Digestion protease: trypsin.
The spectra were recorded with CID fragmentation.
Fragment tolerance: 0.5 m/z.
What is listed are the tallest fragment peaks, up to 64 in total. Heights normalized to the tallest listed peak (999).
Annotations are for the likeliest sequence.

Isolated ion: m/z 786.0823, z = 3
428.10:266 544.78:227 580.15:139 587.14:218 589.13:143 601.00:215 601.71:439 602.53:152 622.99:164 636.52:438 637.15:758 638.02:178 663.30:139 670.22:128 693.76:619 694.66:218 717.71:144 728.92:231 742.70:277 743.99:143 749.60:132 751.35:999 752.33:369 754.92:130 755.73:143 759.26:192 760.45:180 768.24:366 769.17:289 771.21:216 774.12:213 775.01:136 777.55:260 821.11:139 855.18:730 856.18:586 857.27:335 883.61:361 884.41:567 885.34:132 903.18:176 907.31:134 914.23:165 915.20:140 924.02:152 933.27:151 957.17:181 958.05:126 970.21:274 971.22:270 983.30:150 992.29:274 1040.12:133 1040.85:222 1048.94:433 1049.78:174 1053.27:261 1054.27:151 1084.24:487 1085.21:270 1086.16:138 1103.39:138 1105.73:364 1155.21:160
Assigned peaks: 544.78 [b11²⁺]; 601.71 [b12²⁺]; 637.15 [b13²⁺]; 663.30 [y13²⁺]; 693.76 [b14²⁺]; 751.35 [b15²⁺]; 768.24 [y15²⁺]; 821.11 [b8]; 855.18 [y8]; 970.21 [y9]; 992.29 [b20²⁺]; 1048.94 [b21²⁺]; 1053.27 [y21²⁺]; 1084.24 [y10]; 1085.21 [y10+i]; 1105.73 [b22²⁺]; 1155.21 [y11]
Hits:
- LHPGGPFDPLGLANDPDQAAILK 99%
Modified residues: none; Calculated monoisotopic mass: 2355.2223 Da; Intensity explained: 41%; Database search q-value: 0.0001